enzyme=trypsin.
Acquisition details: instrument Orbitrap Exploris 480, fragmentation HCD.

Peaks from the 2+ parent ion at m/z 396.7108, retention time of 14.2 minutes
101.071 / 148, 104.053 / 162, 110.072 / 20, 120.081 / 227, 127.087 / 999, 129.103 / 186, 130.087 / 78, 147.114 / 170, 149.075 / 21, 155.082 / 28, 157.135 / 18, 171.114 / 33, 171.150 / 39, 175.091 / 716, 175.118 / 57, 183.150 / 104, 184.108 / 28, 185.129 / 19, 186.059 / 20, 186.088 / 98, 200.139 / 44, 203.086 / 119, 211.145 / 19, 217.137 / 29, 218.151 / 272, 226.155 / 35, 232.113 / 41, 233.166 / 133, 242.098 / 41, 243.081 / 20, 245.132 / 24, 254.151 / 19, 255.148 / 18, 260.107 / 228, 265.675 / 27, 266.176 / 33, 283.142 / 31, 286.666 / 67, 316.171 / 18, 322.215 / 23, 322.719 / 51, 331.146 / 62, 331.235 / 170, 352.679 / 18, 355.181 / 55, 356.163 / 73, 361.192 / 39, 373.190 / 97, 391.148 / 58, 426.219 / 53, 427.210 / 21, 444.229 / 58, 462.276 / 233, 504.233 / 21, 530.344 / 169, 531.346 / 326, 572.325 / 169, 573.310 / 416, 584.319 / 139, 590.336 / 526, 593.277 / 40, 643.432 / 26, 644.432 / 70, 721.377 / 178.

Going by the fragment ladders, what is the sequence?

Since the precursor at m/z 396.7108 has charge 2+, its neutral mass is 791.407 Da.

From the C-terminus, the y series, with water plus one proton (19.018) as its origin:
y1 147.114: +128.096 = K
y2 218.151: +71.037 = A
y3 331.235: +113.084 = L/I
y4 462.276: +131.041 = M
y5 590.336: +128.060 = Q
y6 721.377: +131.041 = M
Beyond the last y ion, up to the whole peptide (MH+): 71.04 = A

b ions, from the N-terminus, starting at a proton (1.007):
b2 203.086: +202.079 = a gap (could be A + M, or C + V, or D + S, or T + T, in either order)
b3 331.146: +128.060 = Q

The peptide in the match is AMQMIAK, at 791.403 Da by calculation. The steps do not tell L from I, so the letters chosen there are not shown by the ladders.

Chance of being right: 0.99
Peak assignments: imm(Q) (101.071) | imm(M) (104.053) | y1-H2O (129.103) | y1-NH3 (130.087) | y1 (147.114) | IA-CO internal (157.135) | a2 (175.091) | IA internal (185.129) | y2-H2O (200.139) | b2 (203.086) | MI-CO internal (217.137) | y2 (218.151) | MQ-CO internal (232.113) | MI internal (245.132) | MQ internal (260.107) | MIA internal (316.171) | b3 (331.146) | y3 (331.235) | y6-NH3 2+ (352.679) | y6 2+ (361.192) | QMI internal (373.190) | MQM internal (391.148) | QMIA internal (444.229) | y4 (462.276) | MQMI internal (504.233) | y5-NH3 (573.310) | y5 (590.336) | y6 (721.377)